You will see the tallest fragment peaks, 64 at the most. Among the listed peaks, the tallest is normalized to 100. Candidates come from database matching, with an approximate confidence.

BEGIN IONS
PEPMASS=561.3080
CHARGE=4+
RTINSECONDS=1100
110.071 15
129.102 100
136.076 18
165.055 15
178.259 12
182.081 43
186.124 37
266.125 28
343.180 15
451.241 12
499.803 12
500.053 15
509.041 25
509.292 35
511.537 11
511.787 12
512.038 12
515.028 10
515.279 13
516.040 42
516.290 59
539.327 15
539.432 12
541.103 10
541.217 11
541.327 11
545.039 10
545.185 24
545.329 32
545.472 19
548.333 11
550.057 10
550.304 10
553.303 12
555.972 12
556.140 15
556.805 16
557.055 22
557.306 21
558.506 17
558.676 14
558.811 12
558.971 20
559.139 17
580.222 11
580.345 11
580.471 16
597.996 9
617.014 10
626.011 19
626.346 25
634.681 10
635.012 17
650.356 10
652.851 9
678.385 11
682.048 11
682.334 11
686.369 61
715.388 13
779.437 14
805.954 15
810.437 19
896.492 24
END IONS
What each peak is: 182.081 y1 +Y, 810.437 y7, 715.388 y12^2, 779.437 y13^2 +K, 896.492 y15^2 +PH, 597.996 y15^3, 686.369 y17^3 +HQ, 515.028 y17^4, 186.124 b2 +GK, 451.241 b4 +HQ, 343.180 b6^2 +PH, 652.851 b11^2, 556.805 prec-H2O^4, 557.055 prec-NH3^4, 110.071 imm(H), 136.076 imm(Y), 515.279 y17^4 iso1, 557.306 prec-NH3^4 iso1
Top hit: GKHQPHKVTQYKKGKDSLY (prob. 0.90)
Formula: C101H160N30O28
Calculated monoisotopic mass: 2241.2018 Da
Mass error: +0.5 ppm
Bonds covered: 7 of 18
Precursor neutral mass: 2241.203 Da
Order not shown by the fragments: G1-K2, H3-Q4, P5-H6, V8-Y11, K13-L18

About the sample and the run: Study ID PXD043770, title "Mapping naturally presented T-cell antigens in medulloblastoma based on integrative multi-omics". Source species: Homo sapiens. Conditions of this sample: material: brain tumor tissue; clinical group: medulloblastoma; extract: HLA class II immunoprecipitation (Tü39 and L243). Was there a digestion step? No, the peptides were measured without protease treatment. Tandem mass spectra were obtained on Orbitrap Fusion Lumos by means of HCD fragmentation.